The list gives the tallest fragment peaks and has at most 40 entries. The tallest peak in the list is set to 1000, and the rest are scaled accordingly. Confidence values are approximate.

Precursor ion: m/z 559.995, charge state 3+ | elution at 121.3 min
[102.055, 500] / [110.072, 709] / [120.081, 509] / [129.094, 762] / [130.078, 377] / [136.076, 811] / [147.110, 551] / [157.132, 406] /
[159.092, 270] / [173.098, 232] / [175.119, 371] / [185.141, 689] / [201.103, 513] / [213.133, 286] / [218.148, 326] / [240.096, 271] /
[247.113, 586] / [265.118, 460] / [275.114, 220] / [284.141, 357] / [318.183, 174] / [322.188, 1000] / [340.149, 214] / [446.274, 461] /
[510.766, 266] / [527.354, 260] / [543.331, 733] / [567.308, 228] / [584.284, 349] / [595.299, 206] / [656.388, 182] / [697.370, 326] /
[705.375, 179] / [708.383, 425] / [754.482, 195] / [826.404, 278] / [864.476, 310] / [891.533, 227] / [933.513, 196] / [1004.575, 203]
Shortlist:
1. QEVAFVLHNLPVIAK (confidence 90%)
Formula: C79H128N20O20
Cleavages seen: 5 of 14
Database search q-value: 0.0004
Source protein: selenide, water dikinase (SEPHS3, A0A8V0WZH9)
Taxon: Gallus gallus
Neutral mass: 1676.963 Da
Order not fixed by the main ion series: Q1-L7, N9-L10, P11-I13
Assigned peaks:
m/z 147.110: y1
m/z 218.148: y2
m/z 527.354: y5
m/z 754.482: y7
m/z 891.533: y8
m/z 446.274: y8++
m/z 240.096: b2-H2O
m/z 340.149: b3-NH3
m/z 510.766: b9-H2O++
m/z 567.308: b10-H2O++
m/z 102.055: immonium E
m/z 110.072: immonium H
m/z 120.081: immonium F

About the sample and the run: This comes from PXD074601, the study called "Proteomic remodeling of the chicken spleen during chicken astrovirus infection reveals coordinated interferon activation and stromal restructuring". organism=Gallus gallus. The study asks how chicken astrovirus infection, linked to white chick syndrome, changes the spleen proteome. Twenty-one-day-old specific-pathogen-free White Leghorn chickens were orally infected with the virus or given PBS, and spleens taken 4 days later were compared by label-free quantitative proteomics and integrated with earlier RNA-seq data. Recorded for this sample: strain: specific-pathogen-free White Leghorn; material: spleen; time: 4 days post-infection. The protease used was trypsin. Spectrometer: Q Exactive.